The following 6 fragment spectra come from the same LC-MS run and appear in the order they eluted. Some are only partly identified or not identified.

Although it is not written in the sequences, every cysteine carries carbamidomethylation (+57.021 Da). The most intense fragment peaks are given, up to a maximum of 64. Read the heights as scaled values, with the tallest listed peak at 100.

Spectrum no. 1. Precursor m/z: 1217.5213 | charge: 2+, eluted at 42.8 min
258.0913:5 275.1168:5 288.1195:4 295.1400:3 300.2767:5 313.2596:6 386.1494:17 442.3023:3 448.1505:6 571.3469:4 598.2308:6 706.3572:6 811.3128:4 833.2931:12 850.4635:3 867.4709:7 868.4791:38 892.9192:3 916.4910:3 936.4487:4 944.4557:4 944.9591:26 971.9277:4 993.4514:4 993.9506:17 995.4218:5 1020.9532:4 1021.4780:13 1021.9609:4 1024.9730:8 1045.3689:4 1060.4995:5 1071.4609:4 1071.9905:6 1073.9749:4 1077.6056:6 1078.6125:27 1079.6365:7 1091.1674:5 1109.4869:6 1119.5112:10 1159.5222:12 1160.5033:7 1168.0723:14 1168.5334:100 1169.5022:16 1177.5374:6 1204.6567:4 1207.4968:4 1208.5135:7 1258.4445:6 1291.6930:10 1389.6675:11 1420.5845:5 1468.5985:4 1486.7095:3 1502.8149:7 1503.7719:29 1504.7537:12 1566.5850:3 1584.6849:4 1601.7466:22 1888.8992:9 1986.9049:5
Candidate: SEACPCQPDSGS(+79.97)PLPAEEEK(+4.03)R(+6.02)
Match confidence: probable
Lower-ranked matches: none found
Matched intensity: 66% | Precursor neutral mass: 2433.028 Da
Ions assigned:
internal-CP	258.0913
b3	288.1195
y2	313.2596
internal-PCQ	386.1494
y3	442.3023
b4	448.1505
y4	571.3469
internal-PCQPD	598.2308
b7	833.2931
y7-H2O	850.4635
y7	868.4791
y17-H3PO4++	944.9591
y17++	993.9506
y18-H3PO4++	1024.9730
b9	1045.3689
y19-H3PO4++	1060.4995
y9	1078.6125
y19++	1109.4869
precursor-H3PO4++	1168.5334
y11-H3PO4	1204.6567
precursor-H2O++	1208.5135
b12-H3PO4	1258.4445
y12-H3PO4	1291.6930
y12	1389.6675
b14-H3PO4	1468.5985
y14-H3PO4	1503.7719
y14	1601.7466
y17-H3PO4	1888.8992
y17	1986.9049

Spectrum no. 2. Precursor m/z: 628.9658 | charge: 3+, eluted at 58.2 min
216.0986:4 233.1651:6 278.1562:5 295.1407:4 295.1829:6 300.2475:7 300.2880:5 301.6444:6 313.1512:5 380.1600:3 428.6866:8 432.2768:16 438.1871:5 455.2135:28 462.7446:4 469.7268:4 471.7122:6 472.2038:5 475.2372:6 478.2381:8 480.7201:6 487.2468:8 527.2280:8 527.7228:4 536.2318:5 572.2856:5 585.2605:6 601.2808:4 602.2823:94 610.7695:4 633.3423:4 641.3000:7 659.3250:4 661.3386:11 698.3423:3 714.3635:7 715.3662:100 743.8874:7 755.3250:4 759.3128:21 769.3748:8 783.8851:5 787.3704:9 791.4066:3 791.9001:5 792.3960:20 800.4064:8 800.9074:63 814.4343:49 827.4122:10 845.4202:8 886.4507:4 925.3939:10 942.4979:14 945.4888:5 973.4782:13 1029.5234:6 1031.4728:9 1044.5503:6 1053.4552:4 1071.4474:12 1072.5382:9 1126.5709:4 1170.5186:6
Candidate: SVNS(+79.97)R(+6.02)EPSQVIFCNR(+6.02)
Match confidence: secure
Lower-ranked matches: none found
Matched intensity: 72% | Precursor neutral mass: 1883.876 Da
Ions assigned:
internal-SQ	216.0986
y2-NH3	278.1562
internal-PSQ-H2O	295.1407
y2	295.1829
y4++	301.6444
internal-PSQ	313.1512
b6++	380.1600
b7++	428.6866
y3-NH3	438.1871
y3	455.2135
b8++	472.2038
b9-H3PO4++	487.2468
b9-H2O++	527.2280
b9-NH3++	527.7228
b9++	536.2318
y4-NH3	585.2605
y4	602.2823
b6-H3PO4	661.3386
y5-NH3	698.3423
y5	715.3662
y12-H3PO4++	743.8874
b6	759.3128
y13-H3PO4++	800.9074
y6	814.4343
b8-H3PO4	845.4202
b8-H2O	925.3939
y7	942.4979
b9-H3PO4	973.4782
y8	1029.5234
b9-H2O	1053.4552
b9	1071.4474
y9	1126.5709
b10	1170.5186

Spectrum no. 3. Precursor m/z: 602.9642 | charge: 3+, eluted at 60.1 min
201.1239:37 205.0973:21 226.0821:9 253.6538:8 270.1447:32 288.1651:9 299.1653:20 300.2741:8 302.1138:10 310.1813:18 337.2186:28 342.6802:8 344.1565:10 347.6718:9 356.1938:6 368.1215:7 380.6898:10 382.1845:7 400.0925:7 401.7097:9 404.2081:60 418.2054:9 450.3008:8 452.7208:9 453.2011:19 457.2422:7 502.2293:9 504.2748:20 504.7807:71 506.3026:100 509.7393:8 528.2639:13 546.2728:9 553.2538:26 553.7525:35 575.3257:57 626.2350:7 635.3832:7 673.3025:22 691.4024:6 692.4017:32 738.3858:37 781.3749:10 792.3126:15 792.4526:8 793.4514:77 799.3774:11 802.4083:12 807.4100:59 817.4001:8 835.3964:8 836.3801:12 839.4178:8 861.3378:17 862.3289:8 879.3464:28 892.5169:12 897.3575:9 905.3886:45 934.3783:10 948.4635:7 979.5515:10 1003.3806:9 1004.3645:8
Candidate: ENAR(+6.02)S(+79.97)PSSVTGNALWK(+4.03)
Match confidence: probable
Lower-ranked matches: none found
Matched intensity: 18% | Precursor neutral mass: 1805.871 Da
Ions assigned:
b2-H2O	226.0821
y2	337.2186
y3	450.3008
b5-H3PO4	546.2728
b5-H2O	626.2350
y5	635.3832
y6	692.4017
y7	793.4514
y15++	839.4178
y8	892.5169
b8-H2O	897.3575
y9	979.5515

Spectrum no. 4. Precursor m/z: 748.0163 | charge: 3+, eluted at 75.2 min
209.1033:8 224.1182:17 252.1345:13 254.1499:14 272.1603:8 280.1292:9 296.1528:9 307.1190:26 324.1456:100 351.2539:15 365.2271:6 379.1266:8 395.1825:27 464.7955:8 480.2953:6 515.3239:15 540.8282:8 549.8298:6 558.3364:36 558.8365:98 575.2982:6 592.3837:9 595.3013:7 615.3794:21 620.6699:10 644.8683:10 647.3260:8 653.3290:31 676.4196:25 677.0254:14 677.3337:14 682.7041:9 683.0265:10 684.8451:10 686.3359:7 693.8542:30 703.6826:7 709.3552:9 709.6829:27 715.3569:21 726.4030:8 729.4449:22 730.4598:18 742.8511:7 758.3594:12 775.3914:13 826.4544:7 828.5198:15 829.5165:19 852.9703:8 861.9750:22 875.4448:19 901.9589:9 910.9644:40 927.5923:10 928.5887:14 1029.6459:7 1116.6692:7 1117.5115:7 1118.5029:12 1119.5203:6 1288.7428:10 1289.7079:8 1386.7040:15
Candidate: WHASLYPAS(+79.97)GR(+6.02)SS(+79.97)PVESLK(+4.03)
Match confidence: uncertain
Lower-ranked matches: WHASLYPAS(+79.97)GR(+6.02)S(+79.97)SPVESLK(+4.03) [outside chance]; WHASLYPASGR(+6.02)S(+79.97)S(+79.97)PVESLK(+4.03) [outside chance]
The fragments leave the site open.
Precursor neutral mass: 2241.027 Da
Ions assigned, assuming the first:
internal-ASL-H2O	254.1499
internal-ASL	272.1603
a2	296.1528
b2	324.1456
y3	351.2539
b3	395.1825
y4	480.2953
y10++	575.2982
b5	595.3013
y6	676.4196
y13-H3PO4++	693.8542
precursor-H3PO4+++	715.3569
y13++	742.8511
b6	758.3594
y14-H3PO4++	775.3914
y16-H3PO4++	875.4448
y17-H3PO4++	910.9644
y13-H3PO4	1386.7040

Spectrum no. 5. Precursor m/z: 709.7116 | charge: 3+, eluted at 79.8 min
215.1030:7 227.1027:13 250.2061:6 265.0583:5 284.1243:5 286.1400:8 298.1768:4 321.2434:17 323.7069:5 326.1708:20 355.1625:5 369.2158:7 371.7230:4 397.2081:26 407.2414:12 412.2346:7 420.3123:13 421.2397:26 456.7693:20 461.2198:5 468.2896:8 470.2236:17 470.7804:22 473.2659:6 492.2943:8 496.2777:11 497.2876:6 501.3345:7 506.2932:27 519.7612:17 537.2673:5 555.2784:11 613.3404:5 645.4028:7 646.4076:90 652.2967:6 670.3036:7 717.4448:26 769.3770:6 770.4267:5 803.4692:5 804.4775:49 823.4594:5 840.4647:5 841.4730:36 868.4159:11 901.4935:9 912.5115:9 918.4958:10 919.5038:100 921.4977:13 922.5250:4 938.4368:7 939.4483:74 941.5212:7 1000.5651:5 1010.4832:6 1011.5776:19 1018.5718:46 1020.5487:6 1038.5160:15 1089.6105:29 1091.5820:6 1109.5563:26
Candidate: S(+79.97)PSSK(+4.03)PSLAVAVDSAPEVAVK(+4.03)
Match confidence: uncertain
Lower-ranked matches: SPSS(+79.97)K(+4.03)PSLAVAVDSAPEVAVK(+4.03) [outside chance]; SPS(+79.97)SK(+4.03)PSLAVAVDSAPEVAVK(+4.03) [outside chance]; SPSSK(+4.03)PS(+79.97)LAVAVDSAPEVAVK(+4.03) [outside chance]
The fragments leave the site open.
Precursor neutral mass: 2126.113 Da
Ions assigned, assuming the first:
internal-VD	215.1030
internal-PE	227.1027
y2	250.2061
b2	265.0583
internal-AVD	286.1400
internal-PSL	298.1768
y3	321.2434
y6++	323.7069
internal-PEV	326.1708
internal-PSLA	369.2158
internal-APEV	397.2081
y4	420.3123
b9-H3PO4++	421.2397
b9-H2O++	461.2198
b9++	470.2236
b5-H3PO4	473.2659
internal-PEVAV	496.2777
b11-H3PO4++	506.2932
b10++	519.7612
b11++	555.2784
b13-H3PO4++	613.3404
y6	646.4076
y7	717.4448
y8	804.4775
b9-H3PO4	841.4730
b8	868.4159
y9-H2O	901.4935
y9	919.5038
b9	939.4483
y10-H2O	1000.5651
b11-H3PO4	1011.5776
y10	1018.5718
b10	1038.5160
y11	1089.6105
b11	1109.5563

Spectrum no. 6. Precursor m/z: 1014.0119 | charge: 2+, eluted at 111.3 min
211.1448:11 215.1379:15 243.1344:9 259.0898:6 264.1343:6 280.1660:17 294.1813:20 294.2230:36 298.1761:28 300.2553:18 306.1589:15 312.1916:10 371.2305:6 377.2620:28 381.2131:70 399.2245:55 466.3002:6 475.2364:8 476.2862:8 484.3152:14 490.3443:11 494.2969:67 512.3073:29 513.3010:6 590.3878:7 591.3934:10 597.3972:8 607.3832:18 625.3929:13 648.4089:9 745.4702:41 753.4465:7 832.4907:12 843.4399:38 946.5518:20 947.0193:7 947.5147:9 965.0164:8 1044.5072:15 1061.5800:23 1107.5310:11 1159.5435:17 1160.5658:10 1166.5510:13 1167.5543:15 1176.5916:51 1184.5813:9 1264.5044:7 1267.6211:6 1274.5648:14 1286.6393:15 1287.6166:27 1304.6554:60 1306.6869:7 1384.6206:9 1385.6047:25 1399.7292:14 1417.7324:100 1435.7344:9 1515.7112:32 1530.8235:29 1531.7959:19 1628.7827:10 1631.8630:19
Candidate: SPLTILQDDNSPGTLT(+79.97)LR(+6.02)
Match confidence: secure
Lower-ranked matches: none found
Matched intensity: 83% | Precursor neutral mass: 2026.009 Da
Ions assigned:
internal-PL	211.1448
internal-LT	215.1379
b3-H2O	280.1660
internal-PLT-H2O	294.1813
y2	294.2230
b3	298.1761
internal-PLT	312.1916
a4	371.2305
y3-H3PO4	377.2620
b4-H2O	381.2131
b4	399.2245
y3	475.2364
a5	484.3152
y4-H3PO4	490.3443
b5-H2O	494.2969
b5	512.3073
y5-H3PO4	591.3934
a6	597.3972
b6-H2O	607.3832
b6	625.3929
y6-H3PO4	648.4089
y7-H3PO4	745.4702
b7	753.4465
y8-H3PO4	832.4907
y7	843.4399
y9-H3PO4	946.5518
precursor-H3PO4++	965.0164
y9	1044.5072
y10-H3PO4	1061.5800
y10	1159.5435
b11-H2O	1166.5510
b11-NH3	1167.5543
y11-H3PO4	1176.5916
b11	1184.5813
y11	1274.5648
y12-H3PO4	1304.6554
y12-H2O	1384.6206
y12-NH3	1385.6047
y13-H3PO4	1417.7324
y13	1515.7112
y14-H3PO4	1530.8235
y14	1628.7827
y15-H3PO4	1631.8630

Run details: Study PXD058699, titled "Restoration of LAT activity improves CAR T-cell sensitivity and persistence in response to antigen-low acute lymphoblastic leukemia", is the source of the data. Origin (species): Homo sapiens. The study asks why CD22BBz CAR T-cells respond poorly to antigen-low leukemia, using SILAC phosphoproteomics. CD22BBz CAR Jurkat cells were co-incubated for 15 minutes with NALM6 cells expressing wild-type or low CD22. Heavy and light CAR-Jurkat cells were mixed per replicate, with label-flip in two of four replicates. The sample: strain: Jurkat (CD22BBz CAR clone) co-incubated with NALM6; material: cells; time: 15 min co-incubation; extract: phosphopeptides (TiO2 and Fe-NTA enrichment); fraction: high pH fraction 5. Cleavage enzyme: trypsin. Recorded with HCD fragmentation (instrument: Q Exactive HF-X).